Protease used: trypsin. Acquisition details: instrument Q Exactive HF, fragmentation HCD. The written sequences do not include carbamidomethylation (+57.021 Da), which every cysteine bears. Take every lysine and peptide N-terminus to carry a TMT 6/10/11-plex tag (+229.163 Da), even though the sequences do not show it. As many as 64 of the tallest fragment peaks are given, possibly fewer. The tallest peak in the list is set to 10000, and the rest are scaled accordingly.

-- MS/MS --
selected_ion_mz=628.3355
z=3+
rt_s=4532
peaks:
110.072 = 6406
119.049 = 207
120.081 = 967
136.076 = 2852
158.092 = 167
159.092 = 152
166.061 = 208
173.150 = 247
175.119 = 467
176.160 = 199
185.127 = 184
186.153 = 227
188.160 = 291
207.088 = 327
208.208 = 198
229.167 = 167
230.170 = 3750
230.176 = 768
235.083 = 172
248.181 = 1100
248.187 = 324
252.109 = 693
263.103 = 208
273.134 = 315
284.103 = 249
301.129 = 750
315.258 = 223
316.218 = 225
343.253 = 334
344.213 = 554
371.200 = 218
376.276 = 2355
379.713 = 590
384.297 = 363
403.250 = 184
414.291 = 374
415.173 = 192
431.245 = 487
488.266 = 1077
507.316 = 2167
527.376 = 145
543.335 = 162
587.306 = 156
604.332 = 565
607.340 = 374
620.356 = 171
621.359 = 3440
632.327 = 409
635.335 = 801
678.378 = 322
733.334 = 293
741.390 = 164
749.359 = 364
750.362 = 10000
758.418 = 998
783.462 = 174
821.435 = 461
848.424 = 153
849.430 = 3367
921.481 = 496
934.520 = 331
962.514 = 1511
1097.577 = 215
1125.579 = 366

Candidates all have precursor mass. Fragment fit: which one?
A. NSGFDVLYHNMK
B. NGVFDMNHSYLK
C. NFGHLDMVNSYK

A, sequence NSGFDVLYHNMK. The counts of b and y ions that match are 14 for A, 2 for B and 2 for C.

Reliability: 99%
Peak assignments:
immonium H	110.072
immonium F	120.081
immonium Y	136.076
whole tag	230.170
internal-HN	252.109
internal-FD	263.103
internal-YH-CO	273.134
internal-YH	301.129
a1	316.218
b1	344.213
y4-NH3++	371.200
y1	376.276
y4++	379.713
a2	403.250
internal-YHN	415.173
b2	431.245
b3	488.266
y2	507.316
y3-NH3	604.332
a4	607.340
y3	621.359
b4	635.335
b5-NH3	733.334
y4-NH3	741.390
b5	750.362
y4	758.418
a6	821.435
b6	849.430
y5	921.481
a7	934.520
b7	962.514
a8	1097.577
b8	1125.579